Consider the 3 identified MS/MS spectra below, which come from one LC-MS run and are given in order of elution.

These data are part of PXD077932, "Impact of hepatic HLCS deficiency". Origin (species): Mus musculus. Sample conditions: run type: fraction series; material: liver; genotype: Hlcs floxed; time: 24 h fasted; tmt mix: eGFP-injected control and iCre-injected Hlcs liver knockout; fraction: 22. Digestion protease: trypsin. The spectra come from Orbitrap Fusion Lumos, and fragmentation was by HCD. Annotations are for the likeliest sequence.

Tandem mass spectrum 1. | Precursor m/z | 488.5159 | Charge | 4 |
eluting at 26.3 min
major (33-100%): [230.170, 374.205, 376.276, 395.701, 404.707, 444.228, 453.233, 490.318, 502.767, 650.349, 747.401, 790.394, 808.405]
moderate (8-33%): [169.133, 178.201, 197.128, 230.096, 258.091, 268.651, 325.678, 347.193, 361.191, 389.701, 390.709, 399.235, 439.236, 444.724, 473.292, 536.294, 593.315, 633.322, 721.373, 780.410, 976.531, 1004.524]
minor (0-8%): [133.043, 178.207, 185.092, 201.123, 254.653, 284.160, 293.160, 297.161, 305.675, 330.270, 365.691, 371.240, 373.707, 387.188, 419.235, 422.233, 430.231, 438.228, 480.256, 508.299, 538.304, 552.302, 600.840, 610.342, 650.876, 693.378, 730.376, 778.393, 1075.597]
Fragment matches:
376.276 → y1 +K(+229.16)
490.318 → y2 +N
650.349 → y3 +C(+57.02)
325.678 → y3(2+)
747.401 → y4 +P
374.205 → y4(2+)
399.235 → b3 +REL
536.294 → b4 +H
268.651 → b4(2+)
593.315 → b5 +G
297.161 → b5(2+)
721.373 → b6 +Q
361.191 → b6(2+)
808.405 → b7 +S
404.707 → b7(2+)
453.233 → b8(2+) +P
1004.524 → b9 +V
502.767 → b9(2+)
552.302 → b10(2+) +V
473.292 → y2-NH3
633.322 → y3-NH3
730.376 → y4-NH3
365.691 → y4-NH3(2+)
790.394 → b7-H2O
395.701 → b7-H2O(2+)
444.228 → b8-H2O(2+)
444.724 → b8-NH3(2+)
371.240 → a3
508.299 → a4
693.378 → a6
780.410 → a7
976.531 → a9
169.133 → internal-PV-CO
185.092 → internal-SP
197.128 → internal-PV
201.123 → internal-VT
230.096 → internal-PC(+57.02)-CO
258.091 → internal-PC(+57.02)
284.160 → internal-SPV
133.043 → immonium C(cam)
230.170 → cleaved tag
Proposed peptide: RELHGQSPVVTPC(+57.02)NK(+229.16) (prob. 99%)
Precursor error: +1.9 ppm

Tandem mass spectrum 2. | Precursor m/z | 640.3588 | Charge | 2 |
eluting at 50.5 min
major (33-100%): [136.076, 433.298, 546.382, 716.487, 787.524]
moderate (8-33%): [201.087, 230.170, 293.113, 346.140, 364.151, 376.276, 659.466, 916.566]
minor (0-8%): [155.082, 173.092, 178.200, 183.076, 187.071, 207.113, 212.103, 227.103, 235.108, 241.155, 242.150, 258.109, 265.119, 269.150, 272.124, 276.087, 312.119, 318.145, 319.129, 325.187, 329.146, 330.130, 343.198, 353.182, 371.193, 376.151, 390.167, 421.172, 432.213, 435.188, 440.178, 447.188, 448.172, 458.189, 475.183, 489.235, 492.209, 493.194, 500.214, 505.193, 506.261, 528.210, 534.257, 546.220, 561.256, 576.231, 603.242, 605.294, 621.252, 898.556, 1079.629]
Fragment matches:
376.276 → y1 +K(+229.16)
433.298 → y2 +G
546.382 → y3 +I
659.466 → y4 +L
716.487 → y5 +G
787.524 → y6 +A
916.566 → y7 +E
1079.629 → y8 +Y
201.087 → b2 +EA
364.151 → b3 +Y
493.194 → b4 +E
621.252 → b6 +AG
898.556 → y7-H2O
183.076 → b2-H2O
346.140 → b3-H2O
475.183 → b4-H2O
546.220 → b5-H2O
603.242 → b6-H2O
173.092 → a2
207.113 → internal-AY-CO
235.108 → internal-AY
242.150 → internal-AGL
258.109 → internal-EAG
265.119 → internal-YE-CO
293.113 → internal-YE
371.193 → internal-EAGL
421.172 → internal-YEAG
435.188 → internal-AYEA
136.076 → immonium Y
230.170 → cleaved tag
Proposed peptide: EAYEAGLIGK(+229.16) (prob. 99%)
Precursor error: +0.6 ppm

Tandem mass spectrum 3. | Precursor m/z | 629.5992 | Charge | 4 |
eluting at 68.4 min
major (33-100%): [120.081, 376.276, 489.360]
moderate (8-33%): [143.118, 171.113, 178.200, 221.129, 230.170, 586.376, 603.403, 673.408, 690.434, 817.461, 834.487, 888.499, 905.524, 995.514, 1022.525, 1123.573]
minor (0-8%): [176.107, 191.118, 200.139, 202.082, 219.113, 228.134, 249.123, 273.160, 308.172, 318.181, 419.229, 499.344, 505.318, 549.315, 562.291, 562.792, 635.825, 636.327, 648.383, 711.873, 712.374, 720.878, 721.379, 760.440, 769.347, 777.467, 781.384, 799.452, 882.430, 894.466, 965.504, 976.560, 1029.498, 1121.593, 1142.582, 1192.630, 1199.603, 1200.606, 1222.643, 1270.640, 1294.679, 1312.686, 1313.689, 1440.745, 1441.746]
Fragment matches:
376.276 → y1 +K(+229.16)
489.360 → y2 +L
603.403 → y3 +N
690.434 → y4 +S
777.467 → y5 +S
834.487 → y6 +G
905.524 → y7 +A
976.560 → y8 +A
171.113 → b2 +VA
318.181 → b3 +F
419.229 → b4 +T
1199.603 → b12
1312.686 → b13 +I
1440.745 → b14 +Q
720.878 → b14(2+)
586.376 → y3-NH3
673.408 → y4-NH3
760.440 → y5-NH3
817.461 → y6-NH3
888.499 → y7-NH3
1294.679 → b13-H2O
711.873 → b14-H2O(2+)
143.118 → a2
191.118 → internal-AF-CO
200.139 → internal-QV-CO
202.082 → internal-SN
219.113 → internal-AF
221.129 → internal-FT-CO
228.134 → internal-QV
249.123 → internal-FT
308.172 → internal-GHL
120.081 → immonium F
230.170 → cleaved tag
712.374 → b14-H2O(2+) iso1
721.379 → b14(2+) iso1
1200.606 → b12 iso1
1313.689 → b13 iso1
1441.746 → b14 iso1
Proposed peptide: VAFTGSTEVGHLIQVAAGSSNLK(+229.16) (prob. 99%)
Precursor error: +1.3 ppm